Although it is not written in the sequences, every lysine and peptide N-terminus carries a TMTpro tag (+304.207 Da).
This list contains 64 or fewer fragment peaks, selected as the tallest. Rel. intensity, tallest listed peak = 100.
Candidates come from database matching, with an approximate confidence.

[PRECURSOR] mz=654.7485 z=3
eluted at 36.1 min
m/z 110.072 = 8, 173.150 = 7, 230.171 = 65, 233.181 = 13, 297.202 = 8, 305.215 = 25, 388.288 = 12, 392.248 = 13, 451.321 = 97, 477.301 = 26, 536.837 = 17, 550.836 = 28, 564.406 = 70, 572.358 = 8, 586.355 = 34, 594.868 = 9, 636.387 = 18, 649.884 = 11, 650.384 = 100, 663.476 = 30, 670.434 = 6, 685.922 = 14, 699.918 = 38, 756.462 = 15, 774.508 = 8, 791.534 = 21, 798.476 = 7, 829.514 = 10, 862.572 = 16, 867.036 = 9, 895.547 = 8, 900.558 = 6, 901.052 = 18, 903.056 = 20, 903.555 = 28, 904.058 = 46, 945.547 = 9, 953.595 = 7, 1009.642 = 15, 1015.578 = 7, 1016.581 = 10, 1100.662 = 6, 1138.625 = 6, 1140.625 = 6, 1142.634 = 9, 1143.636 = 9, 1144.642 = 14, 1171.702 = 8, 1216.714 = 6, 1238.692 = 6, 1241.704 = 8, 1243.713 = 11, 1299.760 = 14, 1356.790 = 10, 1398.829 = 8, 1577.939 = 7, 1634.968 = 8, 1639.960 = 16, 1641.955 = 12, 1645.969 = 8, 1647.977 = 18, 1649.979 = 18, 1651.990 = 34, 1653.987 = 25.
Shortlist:
- SKEFAQVIK: high
Chemical formula: C72[13C]21H155N15[15N]6O23
Precursor error: +5.4 ppm
Cleavages seen: 7 of 8
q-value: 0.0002
Source protein: Fumarate hydratase, mitochondrial (Fh, P97807)
Observed mass: 1961.224 Da
Assignments:
* 305.215 = cleaved tag
* 392.248 = b1+
* 451.321 = y1+
* 477.301 = b3++
* 550.836 = b4++
* 564.406 = y2+
* 586.355 = b5++
* 650.384 = b6++
* 663.476 = y3+
* 699.918 = b7++
* 756.462 = b8++
* 774.508 = y4-NH3+
* 791.534 = y4+
* 862.572 = y5+
* 953.595 = b3+
* 1009.642 = y6+
* 1100.662 = b4+
* 1171.702 = b5+
* 1299.760 = b6+
* 1398.829 = b7+

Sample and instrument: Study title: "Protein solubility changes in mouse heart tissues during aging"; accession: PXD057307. This one is from Mus musculus. Recorded for this sample: material: heart tissue; fraction: 31. Digestion was done with trypsin. The spectra come from Q Exactive HF, and fragmentation was by HCD.